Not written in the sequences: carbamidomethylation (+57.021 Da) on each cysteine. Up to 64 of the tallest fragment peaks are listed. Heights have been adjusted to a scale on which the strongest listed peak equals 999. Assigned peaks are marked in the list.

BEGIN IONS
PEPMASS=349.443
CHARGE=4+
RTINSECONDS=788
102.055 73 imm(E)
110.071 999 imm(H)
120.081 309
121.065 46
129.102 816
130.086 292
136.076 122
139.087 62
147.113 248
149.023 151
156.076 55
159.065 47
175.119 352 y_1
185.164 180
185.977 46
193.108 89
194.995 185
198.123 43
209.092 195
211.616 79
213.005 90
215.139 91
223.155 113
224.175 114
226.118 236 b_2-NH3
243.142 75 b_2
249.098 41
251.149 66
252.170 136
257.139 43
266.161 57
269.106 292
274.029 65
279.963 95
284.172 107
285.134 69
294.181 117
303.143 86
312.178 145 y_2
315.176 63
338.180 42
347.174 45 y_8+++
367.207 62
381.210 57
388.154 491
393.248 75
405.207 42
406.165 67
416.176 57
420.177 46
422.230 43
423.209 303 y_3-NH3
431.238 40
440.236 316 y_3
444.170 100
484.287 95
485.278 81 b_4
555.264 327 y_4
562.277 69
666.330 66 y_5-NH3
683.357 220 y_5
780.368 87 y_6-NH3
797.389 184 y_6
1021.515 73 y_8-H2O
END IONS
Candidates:
- NKIEINKDQHR (near certain, 99%)
Theoretical neutral mass: 1393.7426 Da
Share of listed intensity explained: 38%
Cleavages seen: 9 of 10
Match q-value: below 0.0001
Protein: Putative heat shock protein 70 (Hsp70) (G4V910)
Neutral mass: 1393.743 Da
Residues the ladder does not order: N1-K2

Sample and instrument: The sample derives from Schistosoma mansoni. The peptides result from digestion with trypsin.